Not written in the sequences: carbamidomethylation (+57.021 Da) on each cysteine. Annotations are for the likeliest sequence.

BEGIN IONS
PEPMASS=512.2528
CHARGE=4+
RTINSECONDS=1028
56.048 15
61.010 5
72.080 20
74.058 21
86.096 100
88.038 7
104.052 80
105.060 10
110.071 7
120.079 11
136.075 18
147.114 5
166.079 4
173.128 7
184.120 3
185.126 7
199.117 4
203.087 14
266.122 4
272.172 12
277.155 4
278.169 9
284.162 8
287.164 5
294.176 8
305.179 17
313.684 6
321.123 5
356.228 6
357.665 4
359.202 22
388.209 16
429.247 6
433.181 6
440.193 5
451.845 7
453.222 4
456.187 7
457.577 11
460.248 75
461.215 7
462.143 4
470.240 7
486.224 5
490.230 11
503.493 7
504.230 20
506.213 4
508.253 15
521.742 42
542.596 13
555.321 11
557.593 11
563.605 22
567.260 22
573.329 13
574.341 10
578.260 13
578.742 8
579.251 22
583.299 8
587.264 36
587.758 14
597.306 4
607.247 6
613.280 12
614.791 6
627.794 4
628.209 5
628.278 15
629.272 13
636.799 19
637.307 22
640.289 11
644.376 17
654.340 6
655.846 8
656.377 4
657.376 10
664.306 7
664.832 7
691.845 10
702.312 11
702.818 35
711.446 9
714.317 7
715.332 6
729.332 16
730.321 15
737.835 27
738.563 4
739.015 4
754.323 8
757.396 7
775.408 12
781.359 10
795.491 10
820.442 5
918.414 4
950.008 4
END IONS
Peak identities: 272.172 y2+ +PR, 359.202 y3+ +S, 460.248 y4+ +T, 573.329 y5+ +L, 644.376 y6+ +A, 775.408 y7+ +M, 388.209 y7++, 266.122 b5++, 555.321 y5-H2O+, 278.169 y5-H2O++, 313.684 y6-H2O++, 757.396 y7-H2O+, 433.181 b8-H2O++, 504.230 b10-H2O++, 72.080 imm V, 86.096 imm L/I, 104.052 imm M, 110.071 imm H
Suggested sequence: [-17.0265]-QQHGPSHQAAM[+15.9949]VMALTSPR (confidence 65%) / [-17.0265]-QQHGPSHQAAMVM[+15.9949]ALTSPR (confidence 15%) / something unlisted (confidence 20%)
These differ only in where the modification sits.

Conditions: The proteins underwent trypsin digestion. Fragmentation by CID.